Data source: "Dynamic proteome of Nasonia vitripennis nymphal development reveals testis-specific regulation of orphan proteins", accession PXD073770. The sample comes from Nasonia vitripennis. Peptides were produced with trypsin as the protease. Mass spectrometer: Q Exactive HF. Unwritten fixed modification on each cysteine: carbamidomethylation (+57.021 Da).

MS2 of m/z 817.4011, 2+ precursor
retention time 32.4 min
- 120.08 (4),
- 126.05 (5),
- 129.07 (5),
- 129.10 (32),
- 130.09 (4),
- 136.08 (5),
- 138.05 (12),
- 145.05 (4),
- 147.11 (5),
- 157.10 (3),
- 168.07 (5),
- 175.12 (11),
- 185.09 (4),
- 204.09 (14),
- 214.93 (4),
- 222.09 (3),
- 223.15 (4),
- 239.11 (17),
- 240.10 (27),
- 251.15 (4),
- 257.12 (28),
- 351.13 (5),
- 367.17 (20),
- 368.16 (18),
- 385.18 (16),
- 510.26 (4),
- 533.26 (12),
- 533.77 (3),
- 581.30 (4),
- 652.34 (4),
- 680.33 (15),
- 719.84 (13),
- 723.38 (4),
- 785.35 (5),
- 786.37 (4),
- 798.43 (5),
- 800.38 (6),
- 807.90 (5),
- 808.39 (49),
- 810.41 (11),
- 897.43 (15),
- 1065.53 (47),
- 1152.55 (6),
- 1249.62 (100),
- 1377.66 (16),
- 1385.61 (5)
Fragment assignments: 175.12 is y1+ +R, 510.26 is y4+ +AYT, 581.30 is y5+ +A, 652.34 is y6+ +A, 723.38 is y7+ +A, 810.41 is y8+ +S, 897.43 is y9+ +S, 1065.53 is y11+ +PA, 533.26 is y11++, 1152.55 is y12+ +S, 1249.62 is y13+ +P, 1377.66 is y14+ +Q, 257.12 is b2+ +QQ, 385.18 is b3+ +Q, 680.33 is y14-H2O++, 239.11 is b2-H2O+, 240.10 is b2-NH3+, 367.17 is b3-H2O+, 368.16 is b3-NH3+, 808.39 is precursor-H2O++, 157.10 is int(PS-CO), 185.09 is int(PS), 136.08 is imm(Y)
What it could be: {"QQQPSPASSAAAAYTR": "99%"}
Modifications: none
Precursor mass error: +1.3 ppm
Explained intensity: 74%
Backbone bonds with an ion: 11 of 15
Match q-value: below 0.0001